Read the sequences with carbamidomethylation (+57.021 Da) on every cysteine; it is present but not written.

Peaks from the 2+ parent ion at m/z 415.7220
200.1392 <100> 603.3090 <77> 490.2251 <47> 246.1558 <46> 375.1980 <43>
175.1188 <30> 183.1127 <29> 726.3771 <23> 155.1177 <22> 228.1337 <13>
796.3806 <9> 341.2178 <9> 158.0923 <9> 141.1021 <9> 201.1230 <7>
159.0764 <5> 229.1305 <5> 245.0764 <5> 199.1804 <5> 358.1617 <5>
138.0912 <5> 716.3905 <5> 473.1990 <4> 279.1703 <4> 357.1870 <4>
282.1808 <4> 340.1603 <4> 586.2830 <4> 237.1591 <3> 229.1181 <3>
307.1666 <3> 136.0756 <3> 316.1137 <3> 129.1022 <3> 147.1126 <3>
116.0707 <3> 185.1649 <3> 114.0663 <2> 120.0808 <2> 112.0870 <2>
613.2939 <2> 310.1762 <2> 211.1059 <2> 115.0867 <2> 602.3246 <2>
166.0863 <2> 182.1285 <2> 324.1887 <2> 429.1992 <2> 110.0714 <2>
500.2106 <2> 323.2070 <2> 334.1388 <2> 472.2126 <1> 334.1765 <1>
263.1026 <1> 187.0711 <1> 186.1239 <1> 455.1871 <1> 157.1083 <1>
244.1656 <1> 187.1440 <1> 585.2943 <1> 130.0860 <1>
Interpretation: NLLDEAR
Confidence: 99%
Molecular formula: C34H59N11O13; Calculated monoisotopic mass: 829.4294 Da; Error: +0.1 ppm; Bond coverage: 6 of 6; Order taken from the database: none
Labelled peaks:
112.0870 imm. R-NH3
157.1083 y1-H2O
158.0923 y1-NH3
175.1188 y1
200.1392 a2
201.1230 internal LD-CO
211.1059 b2-NH3
228.1337 b2
229.1181 internal LD
229.1305 y2-NH3
245.0764 internal DE
246.1558 y2
316.1137 internal DEA
323.2070 b3-H2O
324.1887 b3-NH3
341.2178 b3
357.1870 y3-H2O
358.1617 internal LDE
375.1980 y3
429.1992 internal LDEA
472.2126 y4-H2O
473.1990 y4-NH3
490.2251 y4
586.2830 y5-NH3
603.3090 y5
716.3905 y6

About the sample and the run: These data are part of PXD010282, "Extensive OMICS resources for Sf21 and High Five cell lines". The study covers Spodoptera frugiperda and Trichoplusia ni. Recorded for this sample: strain: Sf21; material: cells; extract: tryptic peptides, high pH reversed-phase prefractionated; method: MaxQuant Andromeda peak list, HCD FTMS. Protease: trypsin. The peak lists were processed by MaxQuant, which moves fragments of known charge to their 1+ m/z.